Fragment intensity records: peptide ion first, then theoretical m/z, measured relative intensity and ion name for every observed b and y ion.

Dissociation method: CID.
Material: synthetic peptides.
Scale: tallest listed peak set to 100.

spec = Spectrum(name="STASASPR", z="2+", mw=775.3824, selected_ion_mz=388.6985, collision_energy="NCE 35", mz_array=np.array([175.119, 189.087, 260.124, 272.172, 294.659, 345.182, 347.156, 359.204, 418.193, 430.241, 505.225, 517.273, 588.310]), intensity_array=np.array([3, 39, 7, 7, 10, 5, 14, 37, 13, 26, 4, 50, 100]), annotation=["y1", "b2", "b3", "y2", "y6++", "y7++", "b4", "y3", "b5", "y4", "b6", "y5", "y6"])

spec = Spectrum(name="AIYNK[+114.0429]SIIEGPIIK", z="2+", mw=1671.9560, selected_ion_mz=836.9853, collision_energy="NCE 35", mz_array=np.array([260.197, 348.192, 462.235, 470.334, 485.303, 509.290, 527.355, 573.811, 602.322, 606.372, 650.848, 656.398, 663.393, 704.373, 707.390, 744.925, 763.932, 769.482, 791.405, 801.467, 882.566, 904.489, 969.598, 1017.573, 1146.615, 1203.637, 1211.736, 1325.779, 1413.774, 1488.842, 1526.858]), intensity_array=np.array([4, 2, 5, 17, 2, 2, 60, 3, 1, 12, 2, 57, 26, 25, 4, 100, 3, 61, 10, 7, 26, 18, 80, 25, 30, 11, 20, 10, 7, 6, 11]), annotation=["y2", "b3", "b4", "y4", "y9++", "b8++", "y5", "b9++", "b10++", "y10++", "b11++", "y6", "y11++", "b5", "b12++", "y12++", "b13++", "y7", "b6", "y13++", "y8", "b7", "y9", "b8", "b9", "b10", "y10", "y11", "b12", "y12", "b13"])

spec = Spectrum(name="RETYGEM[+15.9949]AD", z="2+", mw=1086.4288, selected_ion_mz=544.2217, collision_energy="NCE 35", mz_array=np.array([205.082, 286.151, 352.117, 387.199, 442.184, 477.703, 481.160, 538.181, 550.262, 607.283, 701.245, 736.326, 802.292, 883.361, 954.399]), intensity_array=np.array([11, 3, 12, 8, 37, 100, 2, 2, 5, 3, 6, 16, 2, 36, 6]), annotation=["y2", "b2", "y3", "b3", "b7++", "b8++", "y4", "y5", "b4", "b5", "y6", "b6", "y7", "b7", "b8"])